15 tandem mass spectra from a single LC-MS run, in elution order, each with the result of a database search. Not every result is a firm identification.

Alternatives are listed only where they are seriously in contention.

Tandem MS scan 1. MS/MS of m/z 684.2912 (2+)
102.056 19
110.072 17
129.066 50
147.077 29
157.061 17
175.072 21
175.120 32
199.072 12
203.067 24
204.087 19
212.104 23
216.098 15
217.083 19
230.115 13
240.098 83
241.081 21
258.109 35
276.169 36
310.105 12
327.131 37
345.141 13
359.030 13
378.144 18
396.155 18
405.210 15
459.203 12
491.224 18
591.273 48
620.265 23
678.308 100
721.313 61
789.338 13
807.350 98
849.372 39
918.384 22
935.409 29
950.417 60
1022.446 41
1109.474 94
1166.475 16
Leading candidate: EQSSQESGEETR as its M+1 isotope
Estimated confidence: near certain
Assignments:
175.120  y1 +R
276.169  y2 +T
405.210  y3 +E
591.273  y5 +GE
678.308  y6 +S
807.350  y7 +E
935.409  y8 +Q
1022.446  y9 +S
1109.474  y10 +S
258.109  b2 +EQ
345.141  b3 +S
789.338  y7-H2O
918.384  y8-NH3
459.203  y8-H2O^2
240.098  b2-H2O
241.081  b2-NH3
327.131  b3-H2O
102.056  a1
230.115  a2
147.077  SS-CO internal
157.061  SS-H2O internal
175.072  SS internal
199.072  ES-H2O internal
216.098  QS internal
217.083  ES internal

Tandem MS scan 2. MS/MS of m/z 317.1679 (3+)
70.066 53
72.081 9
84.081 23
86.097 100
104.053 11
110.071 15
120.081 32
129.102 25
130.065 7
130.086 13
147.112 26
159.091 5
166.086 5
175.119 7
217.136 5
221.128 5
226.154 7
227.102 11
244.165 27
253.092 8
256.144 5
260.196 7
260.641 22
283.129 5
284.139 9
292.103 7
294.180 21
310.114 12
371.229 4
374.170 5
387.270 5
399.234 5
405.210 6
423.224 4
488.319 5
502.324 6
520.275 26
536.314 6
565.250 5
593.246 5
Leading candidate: GDHPWIPK
Estimated confidence: near certain
Assignments:
147.112  y1 +K
244.165  y2 +P
310.114  b3 +GDH
593.246  b5 +PW
129.102  y1-H2O
130.086  y1-NH3
226.154  y2-H2O
292.103  b3-H2O
565.250  a5
253.092  DH internal
256.144  PW-CO internal
284.139  PW internal
70.066  P immonium
84.081  K-NH3 immonium
86.097  L/I immonium
110.071  H immonium
159.091  W immonium

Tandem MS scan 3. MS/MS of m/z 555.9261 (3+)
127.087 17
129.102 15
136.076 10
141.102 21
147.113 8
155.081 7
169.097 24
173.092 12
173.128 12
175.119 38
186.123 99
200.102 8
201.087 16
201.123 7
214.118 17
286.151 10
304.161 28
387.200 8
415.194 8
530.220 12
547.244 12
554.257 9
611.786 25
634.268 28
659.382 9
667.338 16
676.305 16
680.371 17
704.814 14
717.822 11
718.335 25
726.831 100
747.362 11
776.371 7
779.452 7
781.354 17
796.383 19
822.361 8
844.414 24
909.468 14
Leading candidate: NVTELNEPLSNEER and a sodium ion in place of a proton (+21.982 Da), position not fixed by the fragments
Estimated confidence: very likely
Assignments:
175.119  y1 +R
304.161  y2 +E
547.244  y4 +NE
747.362  y6 +LS
844.414  y7 +P
676.305  y11^2
726.831  y12^2 +T
776.371  y13^2 +V
214.118  b2 +NV
822.361  b7
286.151  y2-H2O
415.194  y3-H2O
530.220  y4-NH3
717.822  y12-H2O^2
186.123  a2
173.128  VT-CO internal
201.123  VT internal

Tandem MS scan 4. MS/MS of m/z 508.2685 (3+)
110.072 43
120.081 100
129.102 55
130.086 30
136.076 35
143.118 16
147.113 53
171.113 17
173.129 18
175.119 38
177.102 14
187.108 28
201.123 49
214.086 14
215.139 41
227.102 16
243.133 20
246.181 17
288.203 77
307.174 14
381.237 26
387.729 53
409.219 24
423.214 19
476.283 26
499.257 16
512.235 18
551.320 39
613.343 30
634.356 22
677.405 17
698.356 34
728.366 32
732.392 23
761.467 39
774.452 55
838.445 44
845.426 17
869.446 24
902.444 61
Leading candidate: GGLSPEIHTLDDIR
Estimated confidence: likely
Assignments:
175.119  y1 +R
288.203  y2 +I
732.392  y6
869.446  y7 +H
613.343  y5-H2O
307.174  y5-H2O^2
110.072  H immonium

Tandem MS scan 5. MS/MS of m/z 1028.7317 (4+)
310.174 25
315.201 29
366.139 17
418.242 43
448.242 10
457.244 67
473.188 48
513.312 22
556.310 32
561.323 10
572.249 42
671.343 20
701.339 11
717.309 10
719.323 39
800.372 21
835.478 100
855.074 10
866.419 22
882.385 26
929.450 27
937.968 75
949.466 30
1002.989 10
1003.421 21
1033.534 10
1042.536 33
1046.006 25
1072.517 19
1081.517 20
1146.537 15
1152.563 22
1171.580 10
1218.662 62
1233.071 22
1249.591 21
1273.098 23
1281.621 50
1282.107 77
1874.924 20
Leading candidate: IELPNSTSTEVEM[Oxidation]TPSSEASEPVQNGNLSHNIEAADAPK as its M+2 isotope
Estimated confidence: very likely
Assignments:
315.201  y3 +APK
701.339  y7
1152.563  y11
1874.924  y18
937.968  y18^2
1046.006  y20^2 +SE
1081.517  y21^2 +A
1233.071  y24^2 +SSE
1281.621  y25^2 +P
1072.517  b10
1171.580  b11 +V
929.450  y18-NH3^2
1273.098  y25-NH3^2

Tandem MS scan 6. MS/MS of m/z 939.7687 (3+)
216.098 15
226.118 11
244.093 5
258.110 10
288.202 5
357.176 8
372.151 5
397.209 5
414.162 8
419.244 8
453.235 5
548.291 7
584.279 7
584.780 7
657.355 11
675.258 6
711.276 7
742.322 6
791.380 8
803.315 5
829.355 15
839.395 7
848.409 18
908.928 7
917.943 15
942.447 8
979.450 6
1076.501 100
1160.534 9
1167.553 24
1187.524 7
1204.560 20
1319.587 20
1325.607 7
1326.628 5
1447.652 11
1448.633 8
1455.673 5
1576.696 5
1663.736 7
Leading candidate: QEVIAGSPC[Carbamidomethyl]SSLMEGTPQISSEESYK as its M+3 isotope
Estimated confidence: very likely
Assignments:
397.209  y3 +SYK
742.322  y6 +SEE
829.355  y7 +S
1167.553  y10 +PQI
584.279  y10^2
1325.607  y12 +GT
258.110  b2 +QE
357.176  b3 +V
942.447  b9
453.235  b4-NH3
216.098  AGS internal
584.780  y10^2 M+1

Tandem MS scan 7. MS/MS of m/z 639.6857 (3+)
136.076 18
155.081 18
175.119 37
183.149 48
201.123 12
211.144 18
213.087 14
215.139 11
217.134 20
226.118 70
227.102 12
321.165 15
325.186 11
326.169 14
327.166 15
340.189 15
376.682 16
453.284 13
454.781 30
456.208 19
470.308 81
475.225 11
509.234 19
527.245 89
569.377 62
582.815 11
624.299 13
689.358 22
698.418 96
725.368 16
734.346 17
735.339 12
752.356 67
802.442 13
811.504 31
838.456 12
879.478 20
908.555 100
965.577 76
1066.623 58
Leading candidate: PQTEAPQVTGPIEVPVVR
Estimated confidence: near certain
Assignments:
175.119  y1 +R
470.308  y4 +PVV
569.377  y5 +V
698.418  y6 +E
811.504  y7 +I
908.555  y8 +P
454.781  y8^2
965.577  y9 +G
1066.623  y10 +T
226.118  b2 +PQ
327.166  b3 +T
456.208  b4 +E
527.245  b5 +A
624.299  b6 +P
752.356  b7 +Q
453.284  y4-NH3
509.234  b5-H2O
734.346  b7-H2O
155.081  GP internal
183.149  PI-CO internal
201.123  VT internal
211.144  PI internal
325.186  PQV internal
326.169  EVP internal
340.189  PIE internal

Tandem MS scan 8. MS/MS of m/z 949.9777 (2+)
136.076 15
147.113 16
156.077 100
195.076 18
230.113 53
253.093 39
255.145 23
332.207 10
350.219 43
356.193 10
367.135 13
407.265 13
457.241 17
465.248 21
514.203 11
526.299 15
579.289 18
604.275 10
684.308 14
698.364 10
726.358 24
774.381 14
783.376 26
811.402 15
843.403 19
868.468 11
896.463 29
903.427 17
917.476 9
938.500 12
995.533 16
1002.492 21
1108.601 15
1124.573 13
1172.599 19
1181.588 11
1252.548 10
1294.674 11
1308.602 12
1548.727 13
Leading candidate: unassigned

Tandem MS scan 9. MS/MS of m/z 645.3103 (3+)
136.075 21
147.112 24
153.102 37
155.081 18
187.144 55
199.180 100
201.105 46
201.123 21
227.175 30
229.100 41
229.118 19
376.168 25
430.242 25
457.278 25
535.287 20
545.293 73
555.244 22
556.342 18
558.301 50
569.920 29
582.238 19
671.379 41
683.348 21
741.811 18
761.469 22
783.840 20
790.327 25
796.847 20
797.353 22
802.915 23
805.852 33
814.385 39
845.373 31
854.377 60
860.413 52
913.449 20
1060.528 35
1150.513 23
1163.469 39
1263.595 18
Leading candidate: IIPGADADVVVWDPEATK + a calcium ion in place of two protons (+37.947 Da) (site open)
Estimated confidence: toss-up
Assignments:
147.112  y1 +K
545.293  y5
805.852  y15^2
854.377  y16^2 +P
569.920  y16^3
227.175  b2 +II
796.847  y15-H2O^2
845.373  y16-H2O^2
199.180  a2
797.353  y15-H2O^2 M+1

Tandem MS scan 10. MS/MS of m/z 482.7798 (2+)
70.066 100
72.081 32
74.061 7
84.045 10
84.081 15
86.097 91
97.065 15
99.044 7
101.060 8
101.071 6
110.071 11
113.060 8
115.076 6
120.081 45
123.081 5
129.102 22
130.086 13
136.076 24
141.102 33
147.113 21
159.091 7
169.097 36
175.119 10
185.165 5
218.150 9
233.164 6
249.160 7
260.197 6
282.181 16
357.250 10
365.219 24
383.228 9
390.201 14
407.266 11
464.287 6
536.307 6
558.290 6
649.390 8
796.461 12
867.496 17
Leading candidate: PAFLEFLK
Estimated confidence: very likely
Assignments:
147.113  y1 +K
260.197  y2 +L
407.266  y3 +F
536.307  y4 +E
649.390  y5 +L
796.461  y6 +F
867.496  y7 +A
169.097  b2 +PA
558.290  b5 +FLE
129.102  y1-H2O
130.086  y1-NH3
141.102  a2
390.201  FLE internal
70.066  P immonium
84.045  E-H2O immonium
84.081  K-NH3 immonium
86.097  L/I immonium
120.081  F immonium

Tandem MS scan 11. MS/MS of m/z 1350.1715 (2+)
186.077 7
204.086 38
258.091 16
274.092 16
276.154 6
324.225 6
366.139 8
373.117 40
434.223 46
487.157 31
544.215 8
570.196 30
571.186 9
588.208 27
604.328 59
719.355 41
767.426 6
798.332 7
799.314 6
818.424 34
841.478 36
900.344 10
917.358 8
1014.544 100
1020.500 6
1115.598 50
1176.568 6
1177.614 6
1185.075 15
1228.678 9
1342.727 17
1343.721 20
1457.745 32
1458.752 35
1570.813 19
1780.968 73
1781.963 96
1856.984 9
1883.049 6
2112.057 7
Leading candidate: SLEPC[Carbamidomethyl]DNTPIIDNITPVVDGISAEK as its M+2 isotope
Estimated confidence: very likely
Not ruled out: SLEPC[Carbamidomethyl]DN[Deamidated]TPIIDNITPVVDGISAEK as its M+1 isotope (long shot)
Assignments (top candidate):
276.154  y2 +EK
434.223  y4 +SA
604.328  y6 +GI
719.355  y7 +D
818.424  y8 +V
1014.544  y10 +PV
1115.598  y11 +T
1228.678  y12 +I
1342.727  y13 +N
1457.745  y14 +D
1780.968  y17 +PII
917.358  b8
900.344  b8-NH3
258.091  PC[Carbamidomethyl] internal
324.225  PII internal
373.117  PC[Carbamidomethyl]D internal
487.157  PC[Carbamidomethyl]DN internal
588.208  PC[Carbamidomethyl]DNT internal
1343.721  y13 M+1
1458.752  y14 M+1
1781.963  y17 M+1

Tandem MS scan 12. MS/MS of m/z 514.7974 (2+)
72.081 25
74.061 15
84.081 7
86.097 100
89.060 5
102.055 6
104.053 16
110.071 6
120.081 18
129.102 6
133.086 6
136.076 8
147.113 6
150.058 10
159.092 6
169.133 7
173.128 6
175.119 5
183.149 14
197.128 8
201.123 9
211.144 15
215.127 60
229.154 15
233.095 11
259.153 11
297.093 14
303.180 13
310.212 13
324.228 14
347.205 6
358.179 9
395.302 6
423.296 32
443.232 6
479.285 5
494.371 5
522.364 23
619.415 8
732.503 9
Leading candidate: VPIIVPIM[Oxidation]M
Estimated confidence: very likely
Assignments:
150.058  y1 +M
297.093  y2 +M[Oxidation]
197.128  b2 +VP
310.212  b3 +I
423.296  b4 +I
522.364  b5 +V
619.415  b6 +P
732.503  b7 +I
233.095  y2-CH4SO
443.232  y4-CH4SO
169.133  a2
395.302  a4
494.371  a5
183.149  PI-CO internal
211.144  PI internal
324.228  PII internal
358.179  PIM[Oxidation] internal
72.081  V immonium
86.097  L/I immonium
104.053  M immonium

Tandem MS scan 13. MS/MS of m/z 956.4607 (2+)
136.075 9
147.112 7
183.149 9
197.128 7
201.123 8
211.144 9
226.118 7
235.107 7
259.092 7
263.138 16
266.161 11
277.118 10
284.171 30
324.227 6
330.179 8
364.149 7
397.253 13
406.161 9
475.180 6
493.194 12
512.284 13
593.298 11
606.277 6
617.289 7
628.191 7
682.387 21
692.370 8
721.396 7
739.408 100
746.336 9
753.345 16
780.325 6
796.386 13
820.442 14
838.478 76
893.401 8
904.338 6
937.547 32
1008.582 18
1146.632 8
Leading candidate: ISFEEFC[Trioxidation]AVVGGLDIHK
Estimated confidence: very likely
Assignments:
147.112  y1 +K
284.171  y2 +H
397.253  y3 +I
512.284  y4 +D
682.387  y6 +GL
739.408  y7 +G
838.478  y8 +V
937.547  y9 +V
1008.582  y10 +A
201.123  b2 +IS
606.277  b5 +FEE
753.345  b6 +F
904.338  b7 +C[Trioxidation]
266.161  y2-H2O
721.396  y7-H2O
330.179  b3-H2O
235.107  SF internal
259.092  EE internal
277.118  FE internal
364.149  SFE internal
406.161  FEE internal
493.194  SFEE internal

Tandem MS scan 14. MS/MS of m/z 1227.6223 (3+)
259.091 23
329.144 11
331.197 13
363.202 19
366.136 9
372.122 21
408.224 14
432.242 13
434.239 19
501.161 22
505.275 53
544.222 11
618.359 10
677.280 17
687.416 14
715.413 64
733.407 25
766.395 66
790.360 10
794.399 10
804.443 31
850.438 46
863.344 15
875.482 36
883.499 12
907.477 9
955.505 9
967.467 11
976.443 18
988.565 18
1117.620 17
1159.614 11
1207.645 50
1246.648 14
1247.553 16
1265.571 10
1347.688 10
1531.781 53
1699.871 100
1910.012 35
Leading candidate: GEDLDFWLSTTPPPAAAPIPAPSTEELAASTITSPK as its M+2 isotope
Estimated confidence: very likely
Assignments:
331.197  y3 +SPK
432.242  y4 +T
733.407  y7 +STI
804.443  y8 +A
875.482  y9 +A
988.565  y10 +L
1117.620  y11 +E
1246.648  y12 +E
1347.688  y13 +T
1531.781  y15 +PS
766.395  y15^2
1699.871  y17 +PA
850.438  y17^2
1910.012  y19 +PI
955.505  y19^2
1207.645  y25^2
677.280  b6
863.344  b7 +W
976.443  b8 +L
1265.571  b11 +STT
1247.553  b11-H2O
259.091  EE internal
363.202  PPPA internal
408.224  PPAAA internal
434.239  PPPAA internal
505.275  PPPAAA internal
544.222  PSTEE internal

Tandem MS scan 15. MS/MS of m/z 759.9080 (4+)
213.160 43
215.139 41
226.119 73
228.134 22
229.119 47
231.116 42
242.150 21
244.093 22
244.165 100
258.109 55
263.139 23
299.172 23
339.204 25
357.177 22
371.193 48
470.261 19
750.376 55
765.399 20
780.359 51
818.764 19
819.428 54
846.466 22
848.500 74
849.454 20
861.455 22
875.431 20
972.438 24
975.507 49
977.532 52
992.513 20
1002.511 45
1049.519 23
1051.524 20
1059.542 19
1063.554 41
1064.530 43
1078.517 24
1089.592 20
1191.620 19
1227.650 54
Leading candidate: IVQEIPQLLDAAASPLIAEQEVLEALPK with a calcium ion in place of two protons (+37.947 Da) (unlocalised)
Estimated confidence: long shot
Assignments:
244.165  y2 +PK
1064.530  y9
1227.650  y23^2
213.160  b2 +IV
470.261  b4 +QE

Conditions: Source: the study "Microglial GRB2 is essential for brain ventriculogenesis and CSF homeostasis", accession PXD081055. Sample species: Mus musculus. Sample details: material: whole brain; genotype: wild type (Grb2 fl/fl control). Proteins were subjected to digestion with trypsin. Spectra were recorded on Q Exactive Plus using HCD fragmentation.